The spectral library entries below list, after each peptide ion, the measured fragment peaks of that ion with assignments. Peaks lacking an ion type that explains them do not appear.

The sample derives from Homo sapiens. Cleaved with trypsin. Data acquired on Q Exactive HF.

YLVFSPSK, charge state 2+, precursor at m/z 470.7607
m_z: 70.066 int: 486 label: immonium P | m_z: 72.081 int: 508 label: immonium V | m_z: 84.082 int: 172 label: immonium K-NH3 | m_z: 86.097 int: 722 label: immonium L/I | m_z: 120.081 int: 488 label: immonium F |
m_z: 129.102 int: 273 label: y1-H2O | m_z: 130.087 int: 39 label: y1-NH3 | m_z: 136.076 int: 999 label: immonium Y | m_z: 147.113 int: 210 label: y1 | m_z: 207.113 int: 486 label: int(FS-CO) |
m_z: 235.107 int: 76 label: int(FS) | m_z: 249.160 int: 728 label: a2 | m_z: 277.154 int: 291 label: b2 | m_z: 331.198 int: 324 label: y3 | m_z: 418.229 int: 163 label: y4 |
m_z: 462.247 int: 43 label: parent-NH3^2 | m_z: 565.299 int: 166 label: y5 | m_z: 664.365 int: 339 label: y6 | m_z: 777.457 int: 45 label: y7
Est. probability: 99%

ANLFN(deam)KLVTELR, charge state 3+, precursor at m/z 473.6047
m_z: 120.081 int: 360 label: immonium F | m_z: 158.092 int: 91 label: a2 | m_z: 169.060 int: 256 label: b2-NH3 | m_z: 175.118 int: 145 label: y1 | m_z: 183.112 int: 22 label: int(VT-H2O) |
m_z: 186.087 int: 593 label: b2 | m_z: 200.138 int: 131 label: int(NL-CO) | m_z: 201.123 int: 15 label: int(VT) | m_z: 203.102 int: 15 label: int(TE-CO) | m_z: 228.133 int: 48 label: int(NL) |
m_z: 231.097 int: 45 label: int(TE) | m_z: 233.165 int: 121 label: int(LF-CO) | m_z: 235.108 int: 15 label: int(FN(deam)-CO) | m_z: 244.129 int: 176 label: int(N(deam)K) | m_z: 261.159 int: 52 label: int(LF) |
m_z: 263.102 int: 19 label: int(FN(deam)) | m_z: 271.176 int: 84 label: a3 | m_z: 288.202 int: 464 label: y2 | m_z: 299.171 int: 90 label: b3 | m_z: 357.211 int: 49 label: y6-NH3^2 |
m_z: 376.185 int: 45 label: int(LFN(deam)) | m_z: 391.195 int: 60 label: int(FN(deam)K) | m_z: 399.235 int: 15 label: y3-H2O | m_z: 417.244 int: 167 label: y3 | m_z: 429.210 int: 45 label: b4-NH3 |
m_z: 429.773 int: 53 label: y7^2 | m_z: 501.265 int: 14 label: y4-NH3 | m_z: 504.280 int: 107 label: int(LFN(deam)K) | m_z: 518.292 int: 999 label: y4 | m_z: 544.235 int: 23 label: b5-NH3 |
m_z: 560.823 int: 77 label: y9^2 | m_z: 599.348 int: 48 label: y5-H2O | m_z: 617.361 int: 735 label: y5 | m_z: 665.865 int: 15 label: y11-NH3^2 | m_z: 672.332 int: 19 label: b6-NH3 |
m_z: 712.435 int: 17 label: y6-H2O | m_z: 713.421 int: 14 label: y6-NH3 | m_z: 730.443 int: 502 label: y6 | m_z: 784.427 int: 18 label: b7-H2O | m_z: 785.415 int: 154 label: b7-NH3 |
m_z: 802.444 int: 114 label: b7 | m_z: 858.539 int: 96 label: y7 | m_z: 973.568 int: 149 label: y8
Est. probability: 99%